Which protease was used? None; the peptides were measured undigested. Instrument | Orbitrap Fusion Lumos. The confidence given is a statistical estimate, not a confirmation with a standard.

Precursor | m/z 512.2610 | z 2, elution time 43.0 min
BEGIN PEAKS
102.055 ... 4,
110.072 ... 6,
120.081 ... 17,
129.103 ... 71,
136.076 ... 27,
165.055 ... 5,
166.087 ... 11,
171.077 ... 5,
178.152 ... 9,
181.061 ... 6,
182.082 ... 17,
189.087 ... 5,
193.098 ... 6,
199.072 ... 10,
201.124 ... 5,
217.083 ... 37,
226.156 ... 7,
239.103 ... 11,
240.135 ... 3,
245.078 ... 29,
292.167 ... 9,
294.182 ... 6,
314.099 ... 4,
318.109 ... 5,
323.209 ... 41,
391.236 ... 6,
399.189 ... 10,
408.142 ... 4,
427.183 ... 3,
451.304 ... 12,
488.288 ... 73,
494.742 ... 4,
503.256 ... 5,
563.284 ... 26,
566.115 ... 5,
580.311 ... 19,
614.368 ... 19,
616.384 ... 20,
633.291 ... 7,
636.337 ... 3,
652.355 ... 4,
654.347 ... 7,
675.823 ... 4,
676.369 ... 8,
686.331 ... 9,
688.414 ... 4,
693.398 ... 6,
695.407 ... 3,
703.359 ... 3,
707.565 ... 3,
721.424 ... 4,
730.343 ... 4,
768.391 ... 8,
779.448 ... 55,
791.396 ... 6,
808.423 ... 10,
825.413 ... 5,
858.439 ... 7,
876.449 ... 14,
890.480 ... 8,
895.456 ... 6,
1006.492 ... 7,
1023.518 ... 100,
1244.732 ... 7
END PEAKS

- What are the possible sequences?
  DEYKPPKF (confident)

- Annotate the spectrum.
  y1 (166.087) | y2 (294.182) | y3 (391.236) | y4 (488.288) | y5 (616.384) | y6 (779.448) | b2 (245.078) | b3 (408.142) | b5 (633.291) | b6 (730.343) | b7 (858.439) | y7-H2O (890.480) | a2 (217.083) | prec-H2O++ (503.256) | prec (1023.518) | internal KPP (323.209) | internal KPPK (451.304) | immonium E (102.055) | immonium F (120.081) | immonium Y (136.076)

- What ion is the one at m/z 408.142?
  m/z 408.142 = b3; the first 3 residues (DEY), charge 1+.

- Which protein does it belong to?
  Zinc transporter 7 (SLC30A7, Q8NEW0), residues 9 to 16.

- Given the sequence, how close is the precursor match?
  +0.1 ppm, based on a calculated m/z of 512.2609.

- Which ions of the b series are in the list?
  b2, b3, b5, b6 and b7.